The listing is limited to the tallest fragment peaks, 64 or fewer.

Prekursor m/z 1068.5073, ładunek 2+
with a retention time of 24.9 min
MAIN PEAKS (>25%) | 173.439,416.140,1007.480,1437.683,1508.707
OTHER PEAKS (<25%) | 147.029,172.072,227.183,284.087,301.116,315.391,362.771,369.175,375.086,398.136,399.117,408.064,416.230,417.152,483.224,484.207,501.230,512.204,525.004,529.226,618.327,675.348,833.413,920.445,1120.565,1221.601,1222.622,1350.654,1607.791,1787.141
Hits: {"NGEDIVASETISSGTGTTGPSR": "99%"}
Modified residues: none
Molecular formula: C85H142N26O38
Calculated mass: 2134.9978 Da
Precursor error: +1.0 ppm
Cleavages seen: 15 of 21
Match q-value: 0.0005
Ion assignments:
mz,ion
172.07,b2
284.09,b3-17
301.12,b3
398.14,b4-18
399.12,b4-17
416.14,b4
416.23,y4
501.23,a5
512.20,b5-17
529.23,b5
618.33,y6
675.35,y7
833.41,y9
920.45,y10
1007.48,y11
1120.57,y12
1221.60,y13
1350.65,y14
1437.68,y15
1508.71,y16
1607.79,y17

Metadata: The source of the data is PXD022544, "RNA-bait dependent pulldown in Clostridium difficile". The sample is from Clostridioides difficile 630. The sample: strain: 630; material: cell lysate; extract: RNA-bait pull-down eluate (streptavidin beads). Proteolysis: trypsin. MS2 spectra: HCD, acquired on Orbitrap Fusion.